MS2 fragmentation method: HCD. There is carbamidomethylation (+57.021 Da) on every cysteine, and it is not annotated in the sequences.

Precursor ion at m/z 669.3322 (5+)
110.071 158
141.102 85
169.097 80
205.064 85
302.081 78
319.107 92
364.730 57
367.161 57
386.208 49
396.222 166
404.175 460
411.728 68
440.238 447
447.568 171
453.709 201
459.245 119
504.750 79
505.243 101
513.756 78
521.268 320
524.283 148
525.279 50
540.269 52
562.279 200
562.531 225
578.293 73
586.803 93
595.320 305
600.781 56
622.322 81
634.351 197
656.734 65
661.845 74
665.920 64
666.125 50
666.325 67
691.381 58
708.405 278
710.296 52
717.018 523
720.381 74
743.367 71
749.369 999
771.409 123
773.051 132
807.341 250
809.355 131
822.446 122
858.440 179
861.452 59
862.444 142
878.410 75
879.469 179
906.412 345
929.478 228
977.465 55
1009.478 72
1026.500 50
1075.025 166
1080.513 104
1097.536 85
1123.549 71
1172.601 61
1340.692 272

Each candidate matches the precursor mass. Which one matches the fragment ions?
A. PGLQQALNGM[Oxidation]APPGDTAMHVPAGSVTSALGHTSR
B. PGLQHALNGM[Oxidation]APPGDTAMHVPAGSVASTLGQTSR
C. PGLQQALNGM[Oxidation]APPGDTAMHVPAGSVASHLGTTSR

(C)
How many b and y ions does each candidate match? 20 for A, 1 for B and 25 for C.

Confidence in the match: confident, 99%
Marked peaks: 749.369 y23+++, 717.018 y22+++, 521.268 y5, 595.320 b6, 708.405 b7, 1340.692 y14, 929.478 y9, 634.351 y6, 858.440 y8, 879.469 b9, 447.568 y14+++, 396.222 b4, 1075.025 y22++, 110.071 imm(H), 524.283 b5, 862.444 b9-NH3, 773.051 y24+++, 771.409 y7, 822.446 b8, 1080.513 b11-NH3, 586.803 y12++, 319.107 NGM[Oxidation] internal, 141.102 AP-CO internal, 1097.536 b11, 205.064 GM[Oxidation] internal, 622.322 y13++, 169.097 AP internal, 661.845 y14-H2O++, 720.381 y15++, 578.293 b6-NH3, 1009.478 b10-NH3, 1123.549 y23++, 666.325 prec-NH3^5 13C2, 665.920 prec-NH3^5, 1172.601 y12, 861.452 b9-H2O, 691.381 b7-NH3, 367.161 PPGD internal, 666.125 prec-NH3^5 13C, 1026.500 b10, 386.208 y7++